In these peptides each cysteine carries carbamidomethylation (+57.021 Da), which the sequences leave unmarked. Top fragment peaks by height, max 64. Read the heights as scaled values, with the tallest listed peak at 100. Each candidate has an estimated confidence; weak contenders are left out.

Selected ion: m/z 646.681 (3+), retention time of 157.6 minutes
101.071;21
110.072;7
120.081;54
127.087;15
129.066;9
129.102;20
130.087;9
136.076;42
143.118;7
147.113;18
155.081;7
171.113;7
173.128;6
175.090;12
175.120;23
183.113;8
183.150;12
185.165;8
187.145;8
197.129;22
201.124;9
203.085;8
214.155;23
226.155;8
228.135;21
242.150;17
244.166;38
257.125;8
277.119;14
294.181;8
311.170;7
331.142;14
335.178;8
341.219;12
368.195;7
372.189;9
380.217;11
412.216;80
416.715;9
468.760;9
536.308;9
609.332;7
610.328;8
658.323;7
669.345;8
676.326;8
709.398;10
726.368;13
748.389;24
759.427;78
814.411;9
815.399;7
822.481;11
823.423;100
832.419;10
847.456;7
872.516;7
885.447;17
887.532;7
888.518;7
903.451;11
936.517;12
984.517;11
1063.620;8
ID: QLFESAVGAVLPGPM(ox)LHR [confident]
Modifications: oxidation on M15; Elemental formula: C87H140N24O24S; Theoretical neutral mass: 1937.0193 Da; Explained intensity: 63%; Backbone bonds with an ion: 9 of 17; Taxon: Homo sapiens; Neutral mass: 1937.021 Da; Order not shown by the fragments: Q1-L2, F3-A6, V7-G8, P14-H17
Peaks accounted for: 175.120 is y1+; 669.345 is y5+; 335.178 is y5++; 726.368 is y6+; 823.423 is y7+; 412.216 is y7++; 936.517 is y8+; 468.760 is y8++; 242.150 is b2+; 676.326 is b6+; 832.419 is b8+; 903.451 is b9+; 759.427 is y7-CH4SO+; 380.217 is y7-CH4SO++; 372.189 is b3-NH3+; 658.323 is b6-H2O+; 814.411 is b8-H2O+; 815.399 is b8-NH3+; 885.447 is b9-H2O+; 984.517 is b10-H2O+; 101.071 is a1+; 214.155 is a2+; 127.087 is internal-PG-CO; 129.066 is internal-GA; 143.118 is internal-AV-CO; 155.081 is internal-PG; 171.113 is internal-AV; 228.135 is internal-AVG; 277.119 is internal-FE; 341.219 is internal-GAVL; 110.072 is Imm-H; 120.081 is Imm-F

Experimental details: Taxonomy: Homo sapiens. Experimental condition: method: Q Exactive, LC-MS/MS. Protease used: trypsin. The data were collected using HCD fragmentation.